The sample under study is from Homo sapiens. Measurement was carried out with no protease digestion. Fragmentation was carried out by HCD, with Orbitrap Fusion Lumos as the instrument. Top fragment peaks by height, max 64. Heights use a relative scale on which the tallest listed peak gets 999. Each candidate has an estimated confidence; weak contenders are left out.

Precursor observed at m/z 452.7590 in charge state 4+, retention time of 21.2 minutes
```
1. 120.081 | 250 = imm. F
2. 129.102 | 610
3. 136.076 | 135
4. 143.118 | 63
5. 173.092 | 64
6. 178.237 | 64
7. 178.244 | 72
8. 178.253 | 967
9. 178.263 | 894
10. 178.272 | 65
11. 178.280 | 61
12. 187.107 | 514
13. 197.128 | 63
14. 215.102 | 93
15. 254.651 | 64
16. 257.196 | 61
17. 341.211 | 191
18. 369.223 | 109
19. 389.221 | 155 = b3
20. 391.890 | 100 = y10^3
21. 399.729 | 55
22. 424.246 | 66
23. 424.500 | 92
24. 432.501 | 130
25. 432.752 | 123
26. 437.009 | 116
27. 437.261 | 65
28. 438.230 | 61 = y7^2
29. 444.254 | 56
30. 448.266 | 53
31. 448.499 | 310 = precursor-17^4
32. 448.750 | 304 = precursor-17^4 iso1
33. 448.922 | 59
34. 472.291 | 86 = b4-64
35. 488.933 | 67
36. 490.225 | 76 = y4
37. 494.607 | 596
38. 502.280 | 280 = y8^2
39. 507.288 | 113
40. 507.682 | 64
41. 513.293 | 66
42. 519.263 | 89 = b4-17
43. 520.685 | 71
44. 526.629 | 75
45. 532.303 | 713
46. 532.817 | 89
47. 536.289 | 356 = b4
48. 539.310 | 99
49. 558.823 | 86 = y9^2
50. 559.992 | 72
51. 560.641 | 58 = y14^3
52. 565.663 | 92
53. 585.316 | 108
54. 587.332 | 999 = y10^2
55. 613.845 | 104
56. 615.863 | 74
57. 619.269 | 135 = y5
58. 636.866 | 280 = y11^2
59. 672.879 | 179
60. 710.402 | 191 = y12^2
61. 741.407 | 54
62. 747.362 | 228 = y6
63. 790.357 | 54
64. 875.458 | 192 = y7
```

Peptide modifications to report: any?
Yes, it has oxidation on M2.

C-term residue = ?
Aspartate, i.e. D.

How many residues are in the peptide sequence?
Its length is 15 residues.

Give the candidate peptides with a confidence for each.
KM(ox)IFVGIKKKEERAD [high]

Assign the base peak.
The peak at m/z 587.332 comes from y10^2, that is, the last 10 residues (GIKKKEERAD), charge 2+.